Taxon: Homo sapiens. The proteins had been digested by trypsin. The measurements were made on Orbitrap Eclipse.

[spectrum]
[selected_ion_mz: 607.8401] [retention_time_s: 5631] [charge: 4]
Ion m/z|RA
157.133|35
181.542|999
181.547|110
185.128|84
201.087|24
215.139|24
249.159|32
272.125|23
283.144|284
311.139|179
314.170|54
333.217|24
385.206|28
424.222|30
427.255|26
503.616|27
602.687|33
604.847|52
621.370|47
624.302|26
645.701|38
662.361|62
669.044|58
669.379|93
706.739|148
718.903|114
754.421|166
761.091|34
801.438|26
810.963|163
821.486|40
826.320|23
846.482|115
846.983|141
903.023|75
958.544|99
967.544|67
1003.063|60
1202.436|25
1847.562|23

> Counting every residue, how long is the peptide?
21 amino acid residues.

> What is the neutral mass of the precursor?
The m/z less the proton mass (1.00728), all multiplied by 4, is 2427.331 Da.

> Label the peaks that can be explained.
int(LA-CO) at 157.13, int(LA) at 185.13, int(AE) at 201.09, a2 at 283.14, b2 at 311.14, int(LAE) at 314.17, int(AELA) at 385.21, b3 at 424.22, int(LAEL) at 427.26, y10++ at 604.85, y5 at 621.37, b5 at 624.30, y11++ at 662.36, y18+++ at 669.04, y18+++ iso1 at 669.38, y19+++ at 706.74, y12++ at 718.90, y13++ at 754.42, y20+++ at 761.09, y14++ at 810.96, y7 at 821.49, y15++ at 846.48, y15++ iso1 at 846.98, y16++ at 903.02, y8 at 958.54, y17++ at 967.54, y18++ at 1003.06

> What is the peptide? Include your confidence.
1. FYLAELALALDHLHSLGIIYR (99%)

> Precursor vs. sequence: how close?
A theoretical m/z of 607.8401 puts the error at -0.1 ppm.

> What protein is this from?
Ribosomal protein S6 kinase alpha-2 (RPS6KA2, Q15349), residues 163 to 183; number of other genes with the same peptide: 1.

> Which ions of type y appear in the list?
y5, y7, y8, y10, y11, y12, y13, y14, y15, y16, y17, y18, y19 and y20.